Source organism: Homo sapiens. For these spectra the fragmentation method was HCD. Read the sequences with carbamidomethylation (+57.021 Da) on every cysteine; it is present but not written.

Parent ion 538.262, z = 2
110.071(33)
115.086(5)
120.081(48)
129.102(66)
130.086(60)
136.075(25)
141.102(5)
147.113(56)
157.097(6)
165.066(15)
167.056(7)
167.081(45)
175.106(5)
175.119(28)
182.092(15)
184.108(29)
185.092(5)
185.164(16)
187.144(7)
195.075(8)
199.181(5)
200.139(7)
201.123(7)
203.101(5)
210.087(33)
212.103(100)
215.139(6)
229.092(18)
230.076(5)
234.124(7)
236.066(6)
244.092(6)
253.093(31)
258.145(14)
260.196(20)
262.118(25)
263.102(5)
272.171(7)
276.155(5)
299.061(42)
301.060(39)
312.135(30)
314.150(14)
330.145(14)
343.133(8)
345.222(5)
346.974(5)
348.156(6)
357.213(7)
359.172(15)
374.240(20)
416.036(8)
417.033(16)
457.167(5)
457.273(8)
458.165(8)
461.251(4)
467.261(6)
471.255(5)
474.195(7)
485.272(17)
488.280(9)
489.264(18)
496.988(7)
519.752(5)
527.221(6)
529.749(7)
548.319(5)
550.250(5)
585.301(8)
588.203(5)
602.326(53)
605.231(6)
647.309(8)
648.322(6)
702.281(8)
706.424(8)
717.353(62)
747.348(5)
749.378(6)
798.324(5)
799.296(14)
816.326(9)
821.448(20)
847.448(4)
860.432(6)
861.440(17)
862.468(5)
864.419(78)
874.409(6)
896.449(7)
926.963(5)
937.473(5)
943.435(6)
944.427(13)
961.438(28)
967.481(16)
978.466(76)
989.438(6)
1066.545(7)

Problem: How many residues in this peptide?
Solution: Residues: 9.

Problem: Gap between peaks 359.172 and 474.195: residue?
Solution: The spacing of 115.023 matches aspartate (D), whose residue mass is 115.027.

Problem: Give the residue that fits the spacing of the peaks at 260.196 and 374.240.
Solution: The residue matching the gap of 114.044 is asparagine (N), residue mass 114.043.

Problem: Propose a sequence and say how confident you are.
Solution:
  PNFDNNNIK (confidence 99%)

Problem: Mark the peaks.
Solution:
  120.08 imm F
  129.10 y(1)-H2O
  130.09 y(1)-NH3
  147.11 y(1)
  184.11 a(2)
  195.08 b(2)-NH3
  212.10 b(2)
  229.09 NN internal
  230.08 DN internal
  234.12 NF-CO internal
  260.20 y(2)
  262.12 NF internal
  263.10 FD internal
  343.13 NNN internal
  357.21 y(3)-NH3
  359.17 b(3)
  374.24 y(3)
  457.17 b(4)-NH3
  458.17 DNNN internal
  471.26 y(4)-NH3
  474.20 b(4)
  488.28 y(4)
  529.75 precursor-NH3^2
  585.30 y(5)-NH3
  602.33 y(5)
  702.28 b(6)
  717.35 y(6)
  798.32 b(7)-H2O
  799.30 b(7)-NH3
  816.33 b(7)
  864.42 y(7)
  961.44 y(8)-NH3
  978.47 y(8)